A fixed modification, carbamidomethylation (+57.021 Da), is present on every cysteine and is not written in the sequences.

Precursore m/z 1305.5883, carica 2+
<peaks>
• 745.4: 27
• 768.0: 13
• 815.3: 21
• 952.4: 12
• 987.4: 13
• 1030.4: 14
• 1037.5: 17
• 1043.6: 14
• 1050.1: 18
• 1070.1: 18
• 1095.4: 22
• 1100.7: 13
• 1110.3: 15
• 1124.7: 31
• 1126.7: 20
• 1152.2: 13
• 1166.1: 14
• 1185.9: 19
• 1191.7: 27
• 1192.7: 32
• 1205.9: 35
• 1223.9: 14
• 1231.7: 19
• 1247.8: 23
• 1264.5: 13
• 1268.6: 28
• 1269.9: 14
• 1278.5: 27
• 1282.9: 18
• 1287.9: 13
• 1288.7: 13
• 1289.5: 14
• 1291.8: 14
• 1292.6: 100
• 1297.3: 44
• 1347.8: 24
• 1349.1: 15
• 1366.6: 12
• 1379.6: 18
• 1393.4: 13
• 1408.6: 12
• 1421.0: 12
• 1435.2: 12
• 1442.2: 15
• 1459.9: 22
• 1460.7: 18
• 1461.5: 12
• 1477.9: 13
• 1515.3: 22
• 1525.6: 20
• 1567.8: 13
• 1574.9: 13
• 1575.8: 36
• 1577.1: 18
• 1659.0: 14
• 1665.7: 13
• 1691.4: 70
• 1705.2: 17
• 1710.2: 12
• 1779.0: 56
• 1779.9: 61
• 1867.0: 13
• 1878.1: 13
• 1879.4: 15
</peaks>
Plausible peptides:
1. DENNEMVGFDIDMGNAIAEELGVK, probable, 90%
Modifications: none
Elemental formula: C109H172N28O42S2
Calculated monoisotopic mass: 2609.1625 Da
Precursor error: -0.2 ppm
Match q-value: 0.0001
From protein: Basic amino acid ABC transporter substrate-binding protein (B2M23_17540, A0AAC9W4E4)
Residues: 54-77
Peak assignments: y7 = 745.4; y10 = 1043.6; y11 = 1100.7; y12 = 1231.7; y14 = 1459.9; y15 = 1574.9; y17 = 1779.0; y18 = 1878.1; y21^2 = 1126.7; b11 = 1264.5; b12 = 1379.6; b14 = 1567.8; b7-NH3 = 815.3; y17 M+1 = 1779.9

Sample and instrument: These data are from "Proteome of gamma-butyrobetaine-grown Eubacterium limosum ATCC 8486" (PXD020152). The sample material stems from Eubacterium limosum. Experimental condition: strain: ATCC 8486; genome: CP019962.1; material: cells; treatment: gamma-butyrobetaine as growth substrate; dose: 50 mM; medium: defined anaerobic low salt medium. The proteins underwent trypsin digestion. Note that the instrument was Orbitrap Fusion. MS2 resolution: low (0.5 m/z tolerance).